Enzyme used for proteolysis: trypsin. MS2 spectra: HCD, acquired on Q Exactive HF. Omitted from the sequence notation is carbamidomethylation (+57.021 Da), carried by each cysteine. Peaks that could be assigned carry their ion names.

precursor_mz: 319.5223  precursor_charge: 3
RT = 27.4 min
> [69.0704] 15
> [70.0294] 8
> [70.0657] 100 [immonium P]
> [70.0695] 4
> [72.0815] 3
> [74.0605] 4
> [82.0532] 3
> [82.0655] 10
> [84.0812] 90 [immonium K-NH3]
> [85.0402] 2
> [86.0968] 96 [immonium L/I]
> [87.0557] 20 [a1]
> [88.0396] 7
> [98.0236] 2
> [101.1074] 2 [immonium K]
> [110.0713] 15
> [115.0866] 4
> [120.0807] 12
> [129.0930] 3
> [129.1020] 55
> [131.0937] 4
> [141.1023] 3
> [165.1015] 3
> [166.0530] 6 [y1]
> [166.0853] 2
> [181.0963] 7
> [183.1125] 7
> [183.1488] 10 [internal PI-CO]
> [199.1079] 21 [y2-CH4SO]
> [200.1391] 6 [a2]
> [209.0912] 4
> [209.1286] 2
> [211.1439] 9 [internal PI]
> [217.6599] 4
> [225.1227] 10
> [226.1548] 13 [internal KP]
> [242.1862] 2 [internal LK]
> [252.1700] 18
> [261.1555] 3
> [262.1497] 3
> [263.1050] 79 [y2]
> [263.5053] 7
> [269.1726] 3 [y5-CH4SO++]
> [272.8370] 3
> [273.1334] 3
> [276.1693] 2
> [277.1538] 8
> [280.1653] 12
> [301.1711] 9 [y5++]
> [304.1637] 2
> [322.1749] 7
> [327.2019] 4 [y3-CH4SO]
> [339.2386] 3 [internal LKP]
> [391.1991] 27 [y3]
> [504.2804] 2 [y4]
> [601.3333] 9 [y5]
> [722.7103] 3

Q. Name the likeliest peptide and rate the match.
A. NLKPIKPM[Oxidation]
Estimated probability: 98%
Next best: none in contention

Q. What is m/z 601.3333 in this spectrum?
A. It is y5 at m/z 601.3333: the last 5 residues (PIKPM), charge 1+.

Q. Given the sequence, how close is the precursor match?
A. The m/z should be 319.5248 in theory, so the error is -7.7 ppm.